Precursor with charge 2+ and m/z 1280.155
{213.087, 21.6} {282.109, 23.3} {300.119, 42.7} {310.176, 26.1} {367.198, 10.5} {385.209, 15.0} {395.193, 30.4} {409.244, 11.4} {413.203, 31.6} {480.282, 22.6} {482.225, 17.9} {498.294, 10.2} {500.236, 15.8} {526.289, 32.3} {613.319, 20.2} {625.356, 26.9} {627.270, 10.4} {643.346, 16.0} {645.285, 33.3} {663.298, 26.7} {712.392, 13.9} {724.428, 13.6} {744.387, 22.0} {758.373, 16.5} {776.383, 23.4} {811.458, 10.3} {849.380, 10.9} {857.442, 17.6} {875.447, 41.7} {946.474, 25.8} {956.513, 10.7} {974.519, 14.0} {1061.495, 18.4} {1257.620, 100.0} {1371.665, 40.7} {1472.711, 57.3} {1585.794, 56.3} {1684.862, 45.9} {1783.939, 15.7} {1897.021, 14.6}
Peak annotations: 310.176 [y2], 409.244 [y3], 480.282 [y4], 643.346 [y5], 744.387 [y6], 946.474 [y8], 1061.495 [y9], 1257.620 [y11], 1371.665 [y12], 1472.711 [y13], 1585.794 [y14], 1783.939 [y16], 1897.021 [y17], 663.298 [b6], 776.383 [b7], 875.447 [b8], 974.519 [b9], 1684.862 [b16], 645.285 [b6-H2O], 758.373 [b7-H2O], 857.442 [b8-H2O], 956.513 [b9-H2O], 213.087 [PD internal], 282.109 [SPD-H2O internal], 300.119 [SPD internal], 413.203 [PDSI internal], 526.289 [PDSII internal], 625.356 [PDSIIV internal]
Match: YSPDSIIVVLTNPVDAMTYAVYK
How sure: high, 99%
Other contenders: n/a
PTMs: none
Elemental formula: C118H183N25O36S
Share of listed intensity explained: 82%
Cleavages seen: 15 of 22
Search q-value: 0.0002
From protein: Malate dehydrogenase (mdh, P49814)
Organism: Bacillus subtilis
Measured neutral mass: 2558.295 Da
Order not shown by the fragments: Y1-I6, P13-V14, Y22-K23

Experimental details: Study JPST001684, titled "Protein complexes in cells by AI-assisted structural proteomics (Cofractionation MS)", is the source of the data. Sample: Bacillus subtilis subsp. subtilis str. 168. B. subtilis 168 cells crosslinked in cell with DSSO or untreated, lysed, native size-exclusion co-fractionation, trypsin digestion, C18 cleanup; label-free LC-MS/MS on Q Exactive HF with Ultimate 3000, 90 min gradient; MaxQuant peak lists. Experimental condition: strain: 168. Digest: trypsin.